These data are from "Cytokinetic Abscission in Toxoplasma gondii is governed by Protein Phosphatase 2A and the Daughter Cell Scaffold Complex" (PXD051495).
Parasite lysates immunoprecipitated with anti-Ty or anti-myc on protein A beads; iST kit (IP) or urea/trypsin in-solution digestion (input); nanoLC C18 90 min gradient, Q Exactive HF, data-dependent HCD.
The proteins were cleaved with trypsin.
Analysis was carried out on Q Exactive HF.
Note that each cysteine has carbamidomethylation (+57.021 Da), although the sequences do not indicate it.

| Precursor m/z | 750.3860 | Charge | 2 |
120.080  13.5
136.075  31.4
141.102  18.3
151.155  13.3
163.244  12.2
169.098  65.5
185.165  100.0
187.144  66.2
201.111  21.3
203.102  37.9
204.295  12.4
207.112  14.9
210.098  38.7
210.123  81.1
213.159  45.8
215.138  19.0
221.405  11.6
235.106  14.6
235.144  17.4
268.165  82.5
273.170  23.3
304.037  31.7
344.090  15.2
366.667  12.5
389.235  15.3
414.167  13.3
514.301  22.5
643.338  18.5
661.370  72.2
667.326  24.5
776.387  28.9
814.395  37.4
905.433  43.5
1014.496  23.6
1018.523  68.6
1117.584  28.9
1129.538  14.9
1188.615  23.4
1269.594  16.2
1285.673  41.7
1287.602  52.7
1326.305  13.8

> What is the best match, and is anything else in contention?
VLGTDSLFDYLEK
How sure: confident
Alternatives: -

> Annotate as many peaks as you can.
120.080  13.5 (immonium F)
136.075  31.4 (immonium Y)
141.102  18.3 (none)
151.155  13.3 (none)
163.244  12.2 (none)
169.098  65.5 (none)
185.165  100.0 (a2+)
187.144  66.2 (none)
201.111  21.3 (none)
203.102  37.9 (none)
204.295  12.4 (none)
207.112  14.9 (none)
210.098  38.7 (none)
210.123  81.1 (none)
213.159  45.8 (b2+)
215.138  19.0 (none)
221.405  11.6 (none)
235.106  14.6 (none)
235.144  17.4 (none)
268.165  82.5 (none)
273.170  23.3 (none)
304.037  31.7 (none)
344.090  15.2 (none)
366.667  12.5 (none)
389.235  15.3 (y3+)
414.167  13.3 (none)
514.301  22.5 (none)
643.338  18.5 (none)
661.370  72.2 (none)
667.326  24.5 (y5+)
776.387  28.9 (none)
814.395  37.4 (y6+)
905.433  43.5 (none)
1014.496  23.6 (y8+)
1018.523  68.6 (none)
1117.584  28.9 (none)
1129.538  14.9 (y9+)
1188.615  23.4 (none)
1269.594  16.2 (y11-H2O+)
1285.673  41.7 (none)
1287.602  52.7 (y11+)
1326.305  13.8 (none)
Probably co-isolated: TLPAVLEDFPEIR, 2+, precursor 750.41. Ions: b2+ = 215.138; y6+ = 776.387; y7+ = 905.433; y9+ = 1117.584; y10+ = 1188.615; y11+ = 1285.673